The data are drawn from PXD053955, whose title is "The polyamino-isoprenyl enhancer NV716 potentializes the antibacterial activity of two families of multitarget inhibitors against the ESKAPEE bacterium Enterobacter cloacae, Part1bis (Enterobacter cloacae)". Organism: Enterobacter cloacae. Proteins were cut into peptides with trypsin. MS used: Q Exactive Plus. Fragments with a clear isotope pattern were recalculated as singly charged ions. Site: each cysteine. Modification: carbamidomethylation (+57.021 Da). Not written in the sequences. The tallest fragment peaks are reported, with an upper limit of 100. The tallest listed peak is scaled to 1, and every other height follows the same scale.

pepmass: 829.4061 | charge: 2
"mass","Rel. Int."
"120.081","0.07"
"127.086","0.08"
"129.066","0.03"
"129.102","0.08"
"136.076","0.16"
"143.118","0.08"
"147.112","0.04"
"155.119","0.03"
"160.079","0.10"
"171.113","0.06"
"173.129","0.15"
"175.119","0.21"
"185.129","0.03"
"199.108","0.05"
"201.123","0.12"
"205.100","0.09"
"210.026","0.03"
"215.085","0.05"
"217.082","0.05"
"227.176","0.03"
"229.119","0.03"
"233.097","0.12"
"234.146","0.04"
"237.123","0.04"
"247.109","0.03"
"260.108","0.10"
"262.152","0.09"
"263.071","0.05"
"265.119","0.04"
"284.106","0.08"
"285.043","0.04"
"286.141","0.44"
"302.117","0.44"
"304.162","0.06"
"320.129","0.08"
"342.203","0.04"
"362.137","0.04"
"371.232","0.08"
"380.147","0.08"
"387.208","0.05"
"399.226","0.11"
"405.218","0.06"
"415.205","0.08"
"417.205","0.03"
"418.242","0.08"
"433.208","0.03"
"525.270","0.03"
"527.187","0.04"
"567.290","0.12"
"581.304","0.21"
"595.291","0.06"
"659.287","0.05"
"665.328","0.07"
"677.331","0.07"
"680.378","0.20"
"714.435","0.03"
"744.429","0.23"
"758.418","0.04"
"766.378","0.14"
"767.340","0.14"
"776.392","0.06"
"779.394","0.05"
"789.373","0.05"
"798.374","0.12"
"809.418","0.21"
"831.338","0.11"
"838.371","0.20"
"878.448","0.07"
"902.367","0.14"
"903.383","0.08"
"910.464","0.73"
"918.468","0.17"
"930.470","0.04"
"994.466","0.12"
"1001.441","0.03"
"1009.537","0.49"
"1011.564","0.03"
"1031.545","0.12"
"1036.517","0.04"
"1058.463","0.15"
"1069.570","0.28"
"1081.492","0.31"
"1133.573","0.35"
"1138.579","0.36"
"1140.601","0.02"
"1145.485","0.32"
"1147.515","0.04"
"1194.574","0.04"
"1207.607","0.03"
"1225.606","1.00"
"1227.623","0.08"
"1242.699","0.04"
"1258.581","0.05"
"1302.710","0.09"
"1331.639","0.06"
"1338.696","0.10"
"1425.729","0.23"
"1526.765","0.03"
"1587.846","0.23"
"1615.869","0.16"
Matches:
1. MTSISEVTEVYGVSR (confident, 99%)
Chemical formula: C70H116N18O26S
Precursor error: -3.2 ppm
Explained intensity: 45%
Bonds covered: 13 of 14
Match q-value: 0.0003
Marked peaks:
m/z 175.119: y1
m/z 262.152: y2
m/z 418.242: y4
m/z 581.304: y5
m/z 680.378: y6
m/z 809.418: y7
m/z 405.218: y7++
m/z 910.464: y8
m/z 1009.537: y9
m/z 1138.579: y10
m/z 1225.606: y11
m/z 1338.696: y12
m/z 1425.729: y13
m/z 1526.765: y14
m/z 233.097: b2
m/z 320.129: b3
m/z 433.208: b4
m/z 1207.607: y11-H2O
m/z 215.085: b2-H2O
m/z 302.117: b3-H2O
m/z 415.205: b4-H2O
m/z 205.100: a2
m/z 173.129: internal-SI-CO
m/z 201.123: internal-SI
m/z 217.082: internal-SE
m/z 229.119: internal-EV
m/z 136.076: imm(Y)